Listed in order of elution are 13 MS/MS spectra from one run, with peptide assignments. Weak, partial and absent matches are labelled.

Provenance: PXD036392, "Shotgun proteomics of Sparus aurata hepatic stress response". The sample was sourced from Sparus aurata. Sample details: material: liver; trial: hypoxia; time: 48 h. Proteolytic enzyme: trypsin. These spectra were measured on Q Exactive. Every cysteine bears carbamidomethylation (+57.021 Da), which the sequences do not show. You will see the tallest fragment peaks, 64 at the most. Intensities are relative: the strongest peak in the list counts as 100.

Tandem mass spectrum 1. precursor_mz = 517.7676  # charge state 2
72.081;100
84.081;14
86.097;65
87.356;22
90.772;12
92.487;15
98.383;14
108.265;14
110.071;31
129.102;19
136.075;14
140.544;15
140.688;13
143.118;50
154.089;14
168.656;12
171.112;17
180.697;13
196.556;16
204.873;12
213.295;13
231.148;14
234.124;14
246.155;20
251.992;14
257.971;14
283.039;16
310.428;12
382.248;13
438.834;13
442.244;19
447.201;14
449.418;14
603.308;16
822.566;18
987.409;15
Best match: VANFEVEAR
Estimated probability: 90%
Alternative assignments: none in contention
Molecular formula: C45H71N13O15; Precursor mass error: +1.3 ppm; Bond coverage: 3 of 8; Observed mass: 1033.521 Da
Peak annotations: 246.155 [y2], 603.308 [y5], 171.112 [b2], 143.118 [a2], 72.081 [imm(V)]

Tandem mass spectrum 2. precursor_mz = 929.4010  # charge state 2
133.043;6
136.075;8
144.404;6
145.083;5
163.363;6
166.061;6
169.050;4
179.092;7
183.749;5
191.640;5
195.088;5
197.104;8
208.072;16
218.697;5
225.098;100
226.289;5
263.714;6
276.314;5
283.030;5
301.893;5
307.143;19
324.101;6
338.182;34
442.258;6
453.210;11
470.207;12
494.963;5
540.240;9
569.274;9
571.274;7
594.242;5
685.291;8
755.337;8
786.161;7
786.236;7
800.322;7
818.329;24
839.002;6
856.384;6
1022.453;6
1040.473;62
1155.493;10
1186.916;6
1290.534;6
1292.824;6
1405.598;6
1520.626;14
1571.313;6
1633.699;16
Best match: SHIDSYDPSTGEVYCK
Estimated probability: 99%
Alternative assignments: none in contention
Molecular formula: C79H116N20O30S; Precursor mass error: -0.7 ppm; Bond coverage: 11 of 15; Observed mass: 1856.787 Da
Peak annotations: 307.143 [y2], 470.207 [y3], 569.274 [y4], 755.337 [y6], 856.384 [y7], 1040.473 [y9], 1155.493 [y10], 1405.598 [y12], 1520.626 [y13], 1633.699 [y14], 225.098 [b2], 338.182 [b3], 453.210 [b4], 540.240 [b5], 818.329 [b7], 1022.453 [y9-H2O], 685.291 [b6-H2O], 800.322 [b7-H2O], 197.104 [a2], 324.101 [int. YC], 571.274 [int. PSTGEV], 133.043 [imm(C(cam))], 136.075 [imm(Y)]

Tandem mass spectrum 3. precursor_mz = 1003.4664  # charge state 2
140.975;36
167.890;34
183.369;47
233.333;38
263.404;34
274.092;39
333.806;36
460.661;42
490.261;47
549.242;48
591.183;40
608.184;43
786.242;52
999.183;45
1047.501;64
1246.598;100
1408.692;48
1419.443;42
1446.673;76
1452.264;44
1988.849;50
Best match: AASMAQAEAQSQVQDEVSR
Estimated probability: 60%
Alternative assignments: none in contention
Observed mass: 2004.918 Da
Peak annotations: 490.261 [y4], 1047.501 [y9], 1246.598 [y11], 1446.673 [y13]

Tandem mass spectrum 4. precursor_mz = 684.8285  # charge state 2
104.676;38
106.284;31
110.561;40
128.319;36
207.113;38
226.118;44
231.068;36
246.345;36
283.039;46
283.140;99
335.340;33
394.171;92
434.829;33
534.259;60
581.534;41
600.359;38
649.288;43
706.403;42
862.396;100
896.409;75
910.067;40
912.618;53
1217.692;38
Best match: [Gln->pyro-Glu]-QGPQINVDGSQSR
Estimated probability: 90%
Alternative assignments: none in contention
Molecular formula: C55H89N19O22; Precursor mass error: -0.4 ppm; Bond coverage: 4 of 12; Observed mass: 1367.642 Da
Peak annotations: 534.259 [y5], 649.288 [y6], 862.396 [y8], 394.171 [b4], 283.140 [int. GPQ]

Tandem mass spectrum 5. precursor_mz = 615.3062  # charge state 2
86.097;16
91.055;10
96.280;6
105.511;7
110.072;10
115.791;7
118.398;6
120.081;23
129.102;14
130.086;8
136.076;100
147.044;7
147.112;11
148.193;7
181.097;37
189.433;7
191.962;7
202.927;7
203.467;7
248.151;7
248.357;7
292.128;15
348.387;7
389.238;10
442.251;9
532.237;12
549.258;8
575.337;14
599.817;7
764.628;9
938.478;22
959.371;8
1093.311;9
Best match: YQDTFSVIEK
Estimated probability: 90%
Alternative assignments: none in contention
Molecular formula: C56H84N12O19; Precursor mass error: +0.2 ppm; Bond coverage: 4 of 9; Observed mass: 1228.598 Da
Peak annotations: 147.112 [y1], 389.238 [y3], 575.337 [y5], 938.478 [y8], 292.128 [b2], 129.102 [y1-H2O], 130.086 [y1-NH3], 86.097 [imm(L/I)], 120.081 [imm(F)], 136.076 [imm(Y)]

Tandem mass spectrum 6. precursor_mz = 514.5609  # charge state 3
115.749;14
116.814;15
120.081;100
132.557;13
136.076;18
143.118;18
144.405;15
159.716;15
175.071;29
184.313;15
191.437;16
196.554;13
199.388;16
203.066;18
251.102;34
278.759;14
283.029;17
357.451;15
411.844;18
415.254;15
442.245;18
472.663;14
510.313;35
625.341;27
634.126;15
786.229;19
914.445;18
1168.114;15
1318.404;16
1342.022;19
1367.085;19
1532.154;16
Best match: DSFDYGTMDHVVR
Estimated probability: 90%
Alternative assignments: none in contention
Molecular formula: C66H96N18O23S; Precursor mass error: -0.5 ppm; Bond coverage: 4 of 12; Observed mass: 1540.661 Da
Peak annotations: 510.313 [y4], 625.341 [y5], 914.445 [y8], 203.066 [b2], 175.071 [a2], 120.081 [imm(F)], 136.076 [imm(Y)]

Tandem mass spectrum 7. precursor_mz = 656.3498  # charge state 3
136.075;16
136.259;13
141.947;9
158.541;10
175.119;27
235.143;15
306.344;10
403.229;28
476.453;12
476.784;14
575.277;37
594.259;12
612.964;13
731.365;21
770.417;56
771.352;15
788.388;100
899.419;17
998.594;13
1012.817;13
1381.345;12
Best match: YVIHTVGPIAQGGVGDVER
Estimated probability: 90%
Alternative assignments: none in contention
Molecular formula: C87H139N25O27; Precursor mass error: +0.2 ppm; Bond coverage: 6 of 18; Observed mass: 1966.028 Da
Peak annotations: 175.119 [y1], 403.229 [y3], 575.277 [y5], 731.365 [y7], 788.388 [y8], 770.417 [b7], 899.419 [y9-NH3], 235.143 [a2], 136.075 [imm(Y)]

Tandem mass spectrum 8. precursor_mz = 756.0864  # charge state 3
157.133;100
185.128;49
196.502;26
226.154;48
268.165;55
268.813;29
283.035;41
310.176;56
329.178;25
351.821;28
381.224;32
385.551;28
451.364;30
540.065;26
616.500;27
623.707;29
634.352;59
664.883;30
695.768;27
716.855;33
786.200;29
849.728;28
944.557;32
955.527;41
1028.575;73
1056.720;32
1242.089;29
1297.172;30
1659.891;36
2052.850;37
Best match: ALTAGSQIAEAPKPPVTPGAVYK
Estimated probability: 60%
Alternative assignments: none in contention
Observed mass: 2265.237 Da
Peak annotations: 310.176 [y2], 634.352 [y6], 1028.575 [y10], 955.527 [y19++], 185.128 [b2], 268.165 [b3-H2O], 157.133 [a2]

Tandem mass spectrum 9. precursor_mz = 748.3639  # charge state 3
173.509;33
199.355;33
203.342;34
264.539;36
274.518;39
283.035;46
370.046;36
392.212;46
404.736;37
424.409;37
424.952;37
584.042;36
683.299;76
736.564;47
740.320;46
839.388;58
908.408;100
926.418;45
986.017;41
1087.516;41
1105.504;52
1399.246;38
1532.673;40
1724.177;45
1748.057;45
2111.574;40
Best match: HSELSEGVSVLDDNGNVVGTSK
Estimated probability: 90%
Alternative assignments: none in contention
Molecular formula: C92H151N27O38; Precursor mass error: -0.7 ppm; Bond coverage: 6 of 21; Observed mass: 2242.070 Da
Peak annotations: 392.212 [y4], 1105.504 [y11], 683.299 [b6], 740.320 [b7], 839.388 [b8], 926.418 [b9], 908.408 [b9-H2O]

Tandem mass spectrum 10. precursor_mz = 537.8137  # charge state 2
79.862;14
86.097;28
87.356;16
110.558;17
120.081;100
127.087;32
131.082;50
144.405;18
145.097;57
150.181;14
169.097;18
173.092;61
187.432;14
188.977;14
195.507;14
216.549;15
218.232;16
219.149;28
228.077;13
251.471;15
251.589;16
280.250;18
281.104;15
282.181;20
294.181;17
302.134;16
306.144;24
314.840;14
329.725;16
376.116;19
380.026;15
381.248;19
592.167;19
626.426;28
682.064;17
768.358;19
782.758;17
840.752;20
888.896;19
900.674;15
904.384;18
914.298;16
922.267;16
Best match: TAEFPALVVK
Estimated probability: 90%
Alternative assignments: none in contention
Molecular formula: C51H83N11O14; Precursor mass error: +0.7 ppm; Bond coverage: 3 of 9; Observed mass: 1073.613 Da
Peak annotations: 626.426 [y6], 173.092 [b2], 302.134 [b3], 145.097 [a2], 282.181 [int. PAL], 381.248 [int. PALV], 86.097 [imm(L/I)], 120.081 [imm(F)]

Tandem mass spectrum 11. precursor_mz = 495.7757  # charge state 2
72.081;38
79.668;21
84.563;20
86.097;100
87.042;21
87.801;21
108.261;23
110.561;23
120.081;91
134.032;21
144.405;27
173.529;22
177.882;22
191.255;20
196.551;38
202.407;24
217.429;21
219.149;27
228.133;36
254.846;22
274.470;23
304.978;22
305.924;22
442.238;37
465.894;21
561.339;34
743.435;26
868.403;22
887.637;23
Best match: INMAPFGIK
Estimated probability: 90%
Alternative assignments: none in contention
Molecular formula: C46H75N11O11S; Precursor mass error: +0.0 ppm; Bond coverage: 2 of 8; Observed mass: 989.537 Da
Peak annotations: 561.339 [y5], 228.133 [b2], 86.097 [imm(L/I)], 120.081 [imm(F)]

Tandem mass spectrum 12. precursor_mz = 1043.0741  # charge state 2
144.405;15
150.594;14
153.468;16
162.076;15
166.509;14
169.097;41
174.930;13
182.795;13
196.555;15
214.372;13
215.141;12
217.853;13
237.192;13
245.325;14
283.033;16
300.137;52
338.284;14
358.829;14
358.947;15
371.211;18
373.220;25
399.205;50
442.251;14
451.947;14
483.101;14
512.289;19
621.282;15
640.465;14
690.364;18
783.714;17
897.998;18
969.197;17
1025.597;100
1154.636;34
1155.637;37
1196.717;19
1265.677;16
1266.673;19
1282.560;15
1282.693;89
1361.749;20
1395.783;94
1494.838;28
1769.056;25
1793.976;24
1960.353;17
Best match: KYPAMVIQEPLVLTEPTR
Estimated probability: 90%
Alternative assignments: none in contention
Molecular formula: C95H157N23O27S; Precursor mass error: -0.2 ppm; Bond coverage: 7 of 17; Observed mass: 2084.134 Da
Peak annotations: 373.220 [y3], 1025.597 [y9], 1154.636 [y10], 1282.693 [y11], 1395.783 [y12], 1494.838 [y13], 1793.976 [y16], 690.364 [b6], 1265.677 [y11-NH3], 371.211 [b3-H2O], 169.097 [int. PA], 300.137 [int. PAM], 399.205 [int. PAMV], 512.289 [int. PAMVI], 1155.637 [y10 isotope], 1266.673 [y11-NH3 isotope]

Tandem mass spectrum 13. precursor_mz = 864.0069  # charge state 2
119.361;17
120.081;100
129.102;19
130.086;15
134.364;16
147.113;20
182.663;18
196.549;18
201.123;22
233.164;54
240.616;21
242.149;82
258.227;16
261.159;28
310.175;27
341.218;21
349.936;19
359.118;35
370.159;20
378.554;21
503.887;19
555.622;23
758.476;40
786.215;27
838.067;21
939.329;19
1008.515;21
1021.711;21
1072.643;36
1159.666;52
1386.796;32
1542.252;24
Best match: AAVVNISSNLGSIQLLK
Estimated probability: 90%
Alternative assignments: none in contention
Molecular formula: C76H135N21O24; Precursor mass error: +0.2 ppm; Bond coverage: 6 of 16; Observed mass: 1725.999 Da
Peak annotations: 147.113 [y1], 758.476 [y7], 1072.643 [y10], 1159.666 [y11], 1386.796 [y13], 242.149 [b3], 341.218 [b4], 129.102 [y1-H2O], 130.086 [y1-NH3]